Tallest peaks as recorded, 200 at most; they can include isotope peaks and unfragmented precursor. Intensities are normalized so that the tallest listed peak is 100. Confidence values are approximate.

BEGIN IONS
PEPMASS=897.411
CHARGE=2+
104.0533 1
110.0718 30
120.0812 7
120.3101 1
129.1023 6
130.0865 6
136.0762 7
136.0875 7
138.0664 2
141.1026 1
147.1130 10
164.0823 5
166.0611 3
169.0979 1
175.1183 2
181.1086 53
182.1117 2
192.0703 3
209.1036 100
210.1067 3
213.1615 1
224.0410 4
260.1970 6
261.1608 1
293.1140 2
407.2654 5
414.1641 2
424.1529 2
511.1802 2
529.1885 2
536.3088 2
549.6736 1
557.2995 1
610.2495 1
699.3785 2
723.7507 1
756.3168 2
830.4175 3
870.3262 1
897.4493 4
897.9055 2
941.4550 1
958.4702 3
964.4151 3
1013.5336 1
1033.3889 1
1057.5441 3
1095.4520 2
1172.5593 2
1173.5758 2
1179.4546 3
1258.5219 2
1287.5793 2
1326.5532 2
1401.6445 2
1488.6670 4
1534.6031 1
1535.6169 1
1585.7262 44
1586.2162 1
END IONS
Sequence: HAPSNDDVQMYEFLK (near certain)
Molecular formula: C79H116N20O26S; Monoisotopic mass: 1792.8090 Da; Share of listed intensity explained: 86%; Bond coverage: 13 of 14; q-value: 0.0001; Protein match: Probable GTP-binding protein EngB (engB, P38424); Location: 117-131; Protein's organism: Bacillus subtilis; Residues whose order the peaks leave open: H1-A2
Peak annotations: imm(M) at 104.0533; imm(H) at 110.0718; imm(F) at 120.0812; y1-H2O at 129.1023; y1-NH3 at 130.0865; imm(Y) at 136.0762; AP-CO internal at 141.1026; y1 at 147.1130; AP internal at 169.0979; a2 at 181.1086; a2 13C at 182.1117; b2 at 209.1036; b2 13C at 210.1067; y2 at 260.1970; FL internal at 261.1608; YE internal at 293.1140; y3 at 407.2654; PSND internal at 414.1641; MYE internal at 424.1529; PSNDD internal at 529.1885; y4 at 536.3088; y5 at 699.3785; y6 at 830.4175; y7-NH3 at 941.4550; y7 at 958.4702; b9 at 964.4151; y8 at 1057.5441; b10 at 1095.4520; y9 at 1172.5593; b11 at 1258.5219; y10 at 1287.5793; y11 at 1401.6445; y12 at 1488.6670; y13 at 1585.7262

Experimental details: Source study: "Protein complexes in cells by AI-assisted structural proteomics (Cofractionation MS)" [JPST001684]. Sample organism: Bacillus subtilis subsp. subtilis str. 168. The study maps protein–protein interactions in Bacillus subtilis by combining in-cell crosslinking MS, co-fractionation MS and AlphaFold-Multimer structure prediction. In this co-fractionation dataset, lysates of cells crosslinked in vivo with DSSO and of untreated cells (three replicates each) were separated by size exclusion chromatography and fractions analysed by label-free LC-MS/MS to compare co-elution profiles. Recorded for this sample: strain: 168. Digestion: trypsin. Instrument used: Q Exactive.